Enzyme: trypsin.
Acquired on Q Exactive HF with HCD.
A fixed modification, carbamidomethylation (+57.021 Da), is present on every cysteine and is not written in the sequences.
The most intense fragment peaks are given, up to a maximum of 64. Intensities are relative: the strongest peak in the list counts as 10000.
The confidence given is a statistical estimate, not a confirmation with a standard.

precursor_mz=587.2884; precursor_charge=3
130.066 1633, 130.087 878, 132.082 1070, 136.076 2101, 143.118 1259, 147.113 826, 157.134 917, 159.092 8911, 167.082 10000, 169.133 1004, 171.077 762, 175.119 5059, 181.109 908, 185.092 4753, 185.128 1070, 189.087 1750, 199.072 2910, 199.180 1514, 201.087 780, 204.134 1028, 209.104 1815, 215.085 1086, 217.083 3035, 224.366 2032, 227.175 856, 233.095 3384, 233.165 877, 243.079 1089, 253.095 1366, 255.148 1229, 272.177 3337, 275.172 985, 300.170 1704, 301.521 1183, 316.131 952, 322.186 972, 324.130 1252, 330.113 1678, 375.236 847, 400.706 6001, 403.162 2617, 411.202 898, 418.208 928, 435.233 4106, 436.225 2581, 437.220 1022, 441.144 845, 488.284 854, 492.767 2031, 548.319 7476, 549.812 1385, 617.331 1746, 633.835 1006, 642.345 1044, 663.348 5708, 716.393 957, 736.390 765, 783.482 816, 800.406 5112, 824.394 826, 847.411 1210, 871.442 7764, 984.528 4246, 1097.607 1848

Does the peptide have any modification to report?
No, there is none to report.

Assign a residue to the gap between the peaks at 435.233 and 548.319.
Spacing 113.086 -> leucine or isoleucine (L/I), residue mass 113.084.

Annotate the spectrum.
175.119: y1; 435.233: y3; 548.319: y4; 663.348: y5; 800.406: y6; 400.706: y6++; 871.442: y7; 436.225: y7++; 984.528: y8; 492.767: y8++; 1097.607: y9; 642.345: y10++; 418.208: y3-NH3; 633.835: y10-NH3++; 243.079: b2-H2O; 330.113: b3-H2O; 233.095: a2; 157.134: internal-LA-CO; 181.109: internal-AH-CO; 185.128: internal-LA; 189.087: internal-SE-CO; 199.072: internal-SE-H2O; 199.180: internal-LL-CO; 209.104: internal-AH; 217.083: internal-SE; 227.175: internal-LL; 253.095: internal-HD; 272.177: internal-WL-CO; 300.170: internal-WL; 316.131: internal-EW; 322.186: internal-LAH; 324.130: internal-AHD; 403.162: internal-SEW; 136.076: Imm-Y; 159.092: Imm-W

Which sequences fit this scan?
* EMSEWLLAHDLPYR: almost certain, 99%

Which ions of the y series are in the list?
y1, y3, y4, y5, y6, y7, y8, y9 and y10.

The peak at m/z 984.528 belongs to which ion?
m/z 984.528 represents y8, namely the last 8 residues (LAHDLPYR), charge 1+.

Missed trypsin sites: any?
No.

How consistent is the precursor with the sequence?
The calculated value is m/z 587.2873, and the resulting error is +1.9 ppm.